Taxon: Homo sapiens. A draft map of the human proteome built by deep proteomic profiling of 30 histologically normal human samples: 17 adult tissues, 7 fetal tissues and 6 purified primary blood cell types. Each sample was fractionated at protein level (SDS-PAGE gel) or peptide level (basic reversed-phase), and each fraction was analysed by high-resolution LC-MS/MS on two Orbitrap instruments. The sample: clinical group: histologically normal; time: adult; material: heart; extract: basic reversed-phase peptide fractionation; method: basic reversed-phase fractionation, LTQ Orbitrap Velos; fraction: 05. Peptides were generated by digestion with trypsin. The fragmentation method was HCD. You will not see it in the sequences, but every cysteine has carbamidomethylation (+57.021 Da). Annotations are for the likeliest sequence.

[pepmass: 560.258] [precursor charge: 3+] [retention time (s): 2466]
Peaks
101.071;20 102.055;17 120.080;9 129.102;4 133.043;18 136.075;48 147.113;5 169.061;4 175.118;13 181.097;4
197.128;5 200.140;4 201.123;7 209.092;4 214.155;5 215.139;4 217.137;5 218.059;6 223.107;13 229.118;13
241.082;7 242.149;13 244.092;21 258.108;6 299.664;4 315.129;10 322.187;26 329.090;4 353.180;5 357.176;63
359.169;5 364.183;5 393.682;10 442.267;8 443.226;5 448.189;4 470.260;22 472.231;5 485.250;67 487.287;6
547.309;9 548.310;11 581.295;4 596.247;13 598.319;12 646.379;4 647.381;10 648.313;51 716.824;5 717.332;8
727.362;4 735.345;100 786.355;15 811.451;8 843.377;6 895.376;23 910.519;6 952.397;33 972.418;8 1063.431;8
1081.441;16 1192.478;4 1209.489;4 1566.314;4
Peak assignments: y1 at 175.12; y2 at 322.19; y3 at 485.25; y4 at 648.31; y5 at 735.35; y6 at 895.38; y6^2+ at 448.19; y7 at 952.40; y8 at 1081.44; y9 at 1209.49; b2 at 229.12; b3 at 357.18; b4 at 470.26; b5 at 598.32; b6 at 727.36; y5-18 at 717.33; y5-18^2+ at 359.17; y8-18 at 1063.43; y9-17 at 1192.48; y9-18^2+ at 596.25; y11-18^2+ at 716.82; b5-17 at 581.30; a2 at 201.12; a4 at 442.27; internal QL-28 at 214.16; internal GC at 218.06; internal QL at 242.15; internal DQ at 244.09; internal QE at 258.11; internal QEG at 315.13; imm Q at 101.07; imm E at 102.06; imm F at 120.08; imm C(cam) at 133.04; imm Y at 136.08
Best hit: IDQLQEGCSYYFR [98%]
PTMs: only the fixed ones
Formula: C74H107N19O24S
Calculated monoisotopic mass: 1677.7457 Da
Bonds covered: 11 of 12
Source protein: Titin (TTN, Q8WZ42)
Taxon: Homo sapiens
Observed mass: 1677.752 Da